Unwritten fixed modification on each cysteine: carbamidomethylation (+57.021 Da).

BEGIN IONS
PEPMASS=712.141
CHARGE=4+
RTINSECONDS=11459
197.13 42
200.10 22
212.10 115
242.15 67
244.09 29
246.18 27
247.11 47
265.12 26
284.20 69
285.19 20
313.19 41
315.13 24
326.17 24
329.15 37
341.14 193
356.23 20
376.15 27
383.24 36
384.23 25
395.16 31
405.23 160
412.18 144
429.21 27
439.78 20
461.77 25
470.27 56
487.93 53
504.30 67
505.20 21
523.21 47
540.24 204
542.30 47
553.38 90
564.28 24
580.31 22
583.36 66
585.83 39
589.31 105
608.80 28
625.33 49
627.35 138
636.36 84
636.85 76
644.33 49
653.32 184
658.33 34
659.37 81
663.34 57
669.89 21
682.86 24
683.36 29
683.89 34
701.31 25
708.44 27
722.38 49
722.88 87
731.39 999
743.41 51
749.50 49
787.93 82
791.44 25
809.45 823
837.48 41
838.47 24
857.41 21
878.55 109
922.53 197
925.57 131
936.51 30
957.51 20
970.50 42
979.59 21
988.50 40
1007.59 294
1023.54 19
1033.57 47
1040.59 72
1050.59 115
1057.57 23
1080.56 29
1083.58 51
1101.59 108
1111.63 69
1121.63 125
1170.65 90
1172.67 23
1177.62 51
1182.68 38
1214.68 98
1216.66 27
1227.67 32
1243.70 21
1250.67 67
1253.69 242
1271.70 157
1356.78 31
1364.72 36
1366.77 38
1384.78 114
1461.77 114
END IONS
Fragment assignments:
y2: 246.18
y3: 383.24
y4: 470.27
y5: 583.36
y7: 809.45
y7++: 405.23
y8: 922.53
y8++: 461.77
y9: 1050.59
y10: 1121.63
y11: 1250.67
y12: 1364.72
y12++: 682.86
y13: 1461.77
y13++: 731.39
y13+++: 487.93
y14++: 787.93
b3: 284.20
b5: 553.38
b7: 749.50
b8: 878.55
b8++: 439.78
b9: 1007.59
b9++: 504.30
b10: 1170.65
b10++: 585.83
b11: 1271.70
b12: 1384.78
y7-H2O: 791.44
y9-NH3: 1033.57
y13-H2O++: 722.38
y13-NH3++: 722.88
b11-H2O: 1253.69
b11-H2O++: 627.35
b12-H2O: 1366.77
b12-H2O++: 683.89
a9: 979.59
a11: 1243.70
internal-PV: 197.13
internal-AQ: 200.10
internal-PN: 212.10
internal-NE: 244.09
internal-YT-H2O: 247.11
internal-YT: 265.12
internal-NEA: 315.13
internal-PVE: 326.17
internal-EAQ: 329.15
internal-PNE: 341.14
internal-PNEA: 412.18
internal-PNEAQ: 540.24
internal-PELSH: 564.28
internal-PNEAQL: 653.32
internal-PELSHV: 663.34
y12++ isotope: 683.36
Peptide call: GLLLRPVEEYTIPNEAQLPELSHVK
Est. probability: 99%
Intensity explained: 75%; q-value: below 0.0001; Measured neutral mass: 2844.535 Da; Order not fixed by the main ion series: G1-L3, L4-R5, P6-V7, P19-E20, V24-K25
Looks chimeric with: GLAAADPAIAALIEK, charge 2, m/z 712.41; its peaks: b3 242.15, b4 313.19, b5 384.23, y9 925.57, y10 1040.59, y11 1111.63

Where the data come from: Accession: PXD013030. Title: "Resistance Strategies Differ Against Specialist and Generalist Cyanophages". The sample: organism: Synechococcus; treatment: uninfected. Peptides were generated by digestion with trypsin. Precursors were fragmented using HCD; instrument: Q Exactive.